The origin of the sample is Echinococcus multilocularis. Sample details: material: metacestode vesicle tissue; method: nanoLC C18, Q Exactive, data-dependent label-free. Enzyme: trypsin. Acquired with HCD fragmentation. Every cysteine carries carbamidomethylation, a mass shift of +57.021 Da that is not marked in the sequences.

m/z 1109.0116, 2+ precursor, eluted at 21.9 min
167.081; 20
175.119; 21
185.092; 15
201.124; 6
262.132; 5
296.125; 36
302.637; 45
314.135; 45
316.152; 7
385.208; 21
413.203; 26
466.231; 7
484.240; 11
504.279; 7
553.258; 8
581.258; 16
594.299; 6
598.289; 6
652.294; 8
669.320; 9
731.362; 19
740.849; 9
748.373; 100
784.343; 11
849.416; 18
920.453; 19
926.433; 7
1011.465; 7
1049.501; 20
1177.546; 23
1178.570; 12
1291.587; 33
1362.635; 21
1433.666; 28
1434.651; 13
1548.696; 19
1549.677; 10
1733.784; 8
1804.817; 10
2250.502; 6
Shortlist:
1. PSEVANADAANGAEATPGGAQYR (prob. 99%)
Modifications: none; Share of listed intensity explained: 81%; Backbone bonds with an ion: 16 of 22; From protein: Cleft lip and palate transmembrane protein 1 (EmuJ_000456700, A0A068XYM2); Protein's organism: Echinococcus multilocularis; Neutral mass: 2216.009 Da; Order not shown by the fragments: P1-S2, G12-A13, P17-G18, G19-Y22
Fragment annotation:
167.081; 20 = b2-H2O
175.119; 21 = y1
185.092; 15 = b2
201.124; 6 = ?
262.132; 5 = ?
296.125; 36 = b3-H2O
302.637; 45 = ?
314.135; 45 = b3
316.152; 7 = internal-SEV
385.208; 21 = a4
413.203; 26 = b4
466.231; 7 = b5-H2O
484.240; 11 = b5
504.279; 7 = ?
553.258; 8 = ?
581.258; 16 = b6-NH3
594.299; 6 = y5
598.289; 6 = b6
652.294; 8 = b7-NH3
669.320; 9 = b7
731.362; 19 = ?
740.849; 9 = ?
748.373; 100 = y7
784.343; 11 = b8
849.416; 18 = y8
920.453; 19 = y9
926.433; 7 = b10
1011.465; 7 = ?
1049.501; 20 = y10
1177.546; 23 = y12
1178.570; 12 = ?
1291.587; 33 = y13
1362.635; 21 = y14
1433.666; 28 = y15
1434.651; 13 = ?
1548.696; 19 = y16
1549.677; 10 = b17-NH3
1733.784; 8 = y18
1804.817; 10 = y19
2250.502; 6 = ?